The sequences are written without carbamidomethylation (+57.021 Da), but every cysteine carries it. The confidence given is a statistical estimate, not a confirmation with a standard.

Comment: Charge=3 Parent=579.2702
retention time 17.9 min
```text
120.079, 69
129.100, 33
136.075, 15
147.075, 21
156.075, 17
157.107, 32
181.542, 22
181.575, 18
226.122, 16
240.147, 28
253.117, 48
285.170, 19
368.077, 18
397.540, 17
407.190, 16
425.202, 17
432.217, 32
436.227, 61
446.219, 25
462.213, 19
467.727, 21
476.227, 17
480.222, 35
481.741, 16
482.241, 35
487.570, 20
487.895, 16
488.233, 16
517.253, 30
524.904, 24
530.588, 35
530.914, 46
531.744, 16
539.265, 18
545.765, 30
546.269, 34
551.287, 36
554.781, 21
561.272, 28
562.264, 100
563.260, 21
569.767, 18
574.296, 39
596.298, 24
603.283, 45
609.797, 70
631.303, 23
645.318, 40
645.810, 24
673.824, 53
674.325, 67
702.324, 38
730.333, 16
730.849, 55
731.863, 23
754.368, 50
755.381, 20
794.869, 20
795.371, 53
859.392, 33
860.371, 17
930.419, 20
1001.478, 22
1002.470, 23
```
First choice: RFGQGAHHAAGQAGNEAG
Posterior probability: 55%
Not ruled out: FGQGAHHAAGQAGNEAGR (confidence 40%)
Identified fragments, assuming the first: 147.08 y2; 546.27 b5; 754.37 b7; 446.22 b8^2; 481.74 b9^2; 517.25 b10^2; 545.77 b11^2; 609.80 b12^2; 645.32 b13^2; 673.82 b14^2; 730.85 b15^2; 795.37 b16^2; 120.08 immonium F; 674.33 b14^2 isotope

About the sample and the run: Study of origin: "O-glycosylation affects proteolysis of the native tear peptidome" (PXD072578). Organism of origin: Homo sapiens. Experimental condition: material: tear fluid; extract: endogenous peptides (10 kDa filtrate). Enzyme field: none; sample not digested. Mass spectrometer Orbitrap Eclipse, fragmentation HCD.